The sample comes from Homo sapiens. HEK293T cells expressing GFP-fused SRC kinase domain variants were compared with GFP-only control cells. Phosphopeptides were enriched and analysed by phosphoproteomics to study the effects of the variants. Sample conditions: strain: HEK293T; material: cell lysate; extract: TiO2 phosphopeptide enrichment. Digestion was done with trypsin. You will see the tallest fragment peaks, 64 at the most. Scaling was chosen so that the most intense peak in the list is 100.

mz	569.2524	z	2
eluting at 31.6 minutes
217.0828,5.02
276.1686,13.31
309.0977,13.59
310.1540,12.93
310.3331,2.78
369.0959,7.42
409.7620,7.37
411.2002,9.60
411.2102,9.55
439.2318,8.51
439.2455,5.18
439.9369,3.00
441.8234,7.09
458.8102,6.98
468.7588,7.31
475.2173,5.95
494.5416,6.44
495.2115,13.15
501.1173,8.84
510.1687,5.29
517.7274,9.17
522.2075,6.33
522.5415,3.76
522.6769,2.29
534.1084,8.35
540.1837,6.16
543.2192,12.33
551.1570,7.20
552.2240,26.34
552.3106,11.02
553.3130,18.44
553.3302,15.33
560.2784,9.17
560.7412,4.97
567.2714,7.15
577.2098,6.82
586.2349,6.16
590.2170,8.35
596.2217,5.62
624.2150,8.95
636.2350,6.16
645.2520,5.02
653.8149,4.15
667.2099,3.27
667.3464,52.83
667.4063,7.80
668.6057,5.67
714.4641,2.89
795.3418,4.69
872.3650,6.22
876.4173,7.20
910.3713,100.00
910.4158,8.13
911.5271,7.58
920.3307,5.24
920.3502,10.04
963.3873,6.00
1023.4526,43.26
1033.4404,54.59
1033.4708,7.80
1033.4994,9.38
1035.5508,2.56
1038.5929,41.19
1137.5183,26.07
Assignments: 276.1686 is y2 | 439.2318 is y3 | 552.3106 is y4 | 667.3464 is y5 | 910.3713 is y6 | 1023.4526 is y7 | 963.3873 is b7 | 560.7412 is prec-NH3++
Sequence: NLY[Phospho]DLYTR, probability 99%
Modifications: phosphorylation on Y3 | Elemental formula: C48H73N12O18P | Calculated monoisotopic mass: 1136.4903 Da | Share of listed intensity explained: 31% | Bonds covered: 7 of 7 | Source protein: Exocyst complex component 5 (EXOC5, O00471) | Residues: 306-313 | Observed mass: 1136.490 Da | Order not shown by the fragments: none